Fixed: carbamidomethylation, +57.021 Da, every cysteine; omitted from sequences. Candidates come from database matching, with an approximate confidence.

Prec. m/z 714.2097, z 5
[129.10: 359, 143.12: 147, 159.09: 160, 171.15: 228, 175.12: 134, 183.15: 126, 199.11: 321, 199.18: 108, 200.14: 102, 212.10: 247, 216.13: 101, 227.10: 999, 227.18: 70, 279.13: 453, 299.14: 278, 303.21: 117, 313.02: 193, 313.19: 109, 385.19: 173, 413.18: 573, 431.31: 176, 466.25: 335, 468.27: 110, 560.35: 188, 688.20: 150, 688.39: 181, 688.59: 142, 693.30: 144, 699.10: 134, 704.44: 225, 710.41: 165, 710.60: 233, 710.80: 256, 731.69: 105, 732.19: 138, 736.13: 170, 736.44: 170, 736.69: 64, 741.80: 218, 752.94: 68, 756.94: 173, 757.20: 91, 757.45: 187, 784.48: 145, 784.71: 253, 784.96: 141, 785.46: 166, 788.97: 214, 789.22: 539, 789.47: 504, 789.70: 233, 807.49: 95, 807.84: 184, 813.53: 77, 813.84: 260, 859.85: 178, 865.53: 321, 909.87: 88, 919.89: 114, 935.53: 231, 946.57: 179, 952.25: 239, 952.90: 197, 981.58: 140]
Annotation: y1-H2O at 129.10; y23^3+ at 865.53; precursor-NH3^5+ at 710.80; y25^3+ at 952.25; precursor-H2O^5+ at 710.60; y19^3+ at 741.80; y4 at 560.35; y3 at 431.31; imm. W at 159.09; y20^3+ at 784.48; y2 at 303.21; y24^3+ at 919.89
Best match: (+42.01)-EGWPNSPYGVSKLGVTVLSRILARRLDEKRK, 0.90
Modified residues: acetylation on the N-terminus | Molecular formula: C159H264N48O45 | Precursor error: +7.7 ppm | Cleavages seen: 8 of 30 | Protein: Carbonyl reductase [NADPH] 3 (CBR3, O75828) | Observed mass: 3566.012 Da

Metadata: Biological source: Homo sapiens. Cleaved with trypsin. Fragmentation by HCD.